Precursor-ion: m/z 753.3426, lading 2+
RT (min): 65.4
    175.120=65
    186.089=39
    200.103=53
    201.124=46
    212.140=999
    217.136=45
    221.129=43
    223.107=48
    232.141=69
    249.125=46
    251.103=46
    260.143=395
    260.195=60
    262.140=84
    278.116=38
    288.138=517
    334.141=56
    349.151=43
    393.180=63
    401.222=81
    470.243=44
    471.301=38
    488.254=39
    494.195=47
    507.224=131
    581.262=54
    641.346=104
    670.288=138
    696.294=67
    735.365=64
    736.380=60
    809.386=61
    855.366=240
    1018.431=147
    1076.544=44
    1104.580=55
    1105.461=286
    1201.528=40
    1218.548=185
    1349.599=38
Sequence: [Formyl]-KMLSYGQYNMDK 65%; alternatively K[Formyl]MLSYGQYNMDK 20%
The site of the modification is ambiguous.
Neutral mass: 1504.671 Da
Annotated peaks, assuming the first: {"internal GQ": 186.089, "internal LS": 201.124, "internal SY-CO": 223.107, "internal SY": 251.103, "a2+": 260.143, "y2+": 262.140, "internal YN": 278.116, "b2+": 288.138, "internal YGQ": 349.151, "y3+": 393.180, "b3+": 401.222, "b4-H2O+": 470.243, "b4+": 488.254, "y4+": 507.224, "y5+": 670.288, "y7+": 855.366, "y8+": 1018.431, "y9+": 1105.461, "y10-NH3+": 1201.528, "y10+": 1218.548, "y11+": 1349.599}

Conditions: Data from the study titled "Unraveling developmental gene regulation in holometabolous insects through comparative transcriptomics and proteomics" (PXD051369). Origin (species): Bombyx mori. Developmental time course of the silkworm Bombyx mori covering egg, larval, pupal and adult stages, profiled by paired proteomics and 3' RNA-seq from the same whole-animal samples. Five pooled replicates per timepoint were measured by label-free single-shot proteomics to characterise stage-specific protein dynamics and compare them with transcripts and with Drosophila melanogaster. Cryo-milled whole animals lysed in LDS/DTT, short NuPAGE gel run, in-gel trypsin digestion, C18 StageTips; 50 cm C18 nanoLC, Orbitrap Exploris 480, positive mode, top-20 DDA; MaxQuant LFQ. The sample: material: whole animal; time: pupa, day 3 post-pupation; stage: pupa. Proteins were proteolysed with trypsin. Fragment spectra were generated by HCD and measured on Orbitrap Exploris 480.